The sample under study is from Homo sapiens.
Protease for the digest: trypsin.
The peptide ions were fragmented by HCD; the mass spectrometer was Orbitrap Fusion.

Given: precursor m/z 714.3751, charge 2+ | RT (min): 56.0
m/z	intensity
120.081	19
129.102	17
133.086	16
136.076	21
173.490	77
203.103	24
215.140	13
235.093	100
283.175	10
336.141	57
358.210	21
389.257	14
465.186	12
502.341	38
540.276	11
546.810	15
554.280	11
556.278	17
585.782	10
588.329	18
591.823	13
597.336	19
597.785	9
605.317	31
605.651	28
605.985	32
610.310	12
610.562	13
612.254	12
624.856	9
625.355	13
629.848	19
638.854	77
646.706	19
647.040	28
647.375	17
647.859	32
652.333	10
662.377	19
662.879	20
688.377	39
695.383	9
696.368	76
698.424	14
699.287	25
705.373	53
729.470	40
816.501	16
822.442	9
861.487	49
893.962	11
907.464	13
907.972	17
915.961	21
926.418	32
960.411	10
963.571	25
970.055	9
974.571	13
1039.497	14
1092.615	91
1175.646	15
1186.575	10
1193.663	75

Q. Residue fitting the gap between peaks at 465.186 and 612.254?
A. The gap amounts to 147.068; the matching residue is phenylalanine (F) at residue mass 147.068.

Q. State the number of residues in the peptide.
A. 13 amino acid residues.

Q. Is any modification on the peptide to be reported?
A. No.

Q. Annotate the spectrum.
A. 235.093 y2 | 1092.615 b10 | 638.854 b12-H2O²⁺ | 1193.663 b11 | 336.141 y3 | 705.373 prec-H2O²⁺ | 729.470 b7 | 502.341 b4 | 926.418 y9 | 647.859 b12²⁺ | 699.287 y6 | 963.571 b9 | 203.103 int TT | 120.081 Imm-F | 597.336 b11²⁺ | 588.329 b11-H2O²⁺ | 816.501 b8 | 1175.646 b11-H2O | 546.810 b10²⁺ | 389.257 b3 | 1039.497 y10 | 612.254 y5 | 465.186 y4 | 1186.575 y11

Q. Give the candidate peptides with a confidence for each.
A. KLFIGGLSFETTD
Conf.: 99%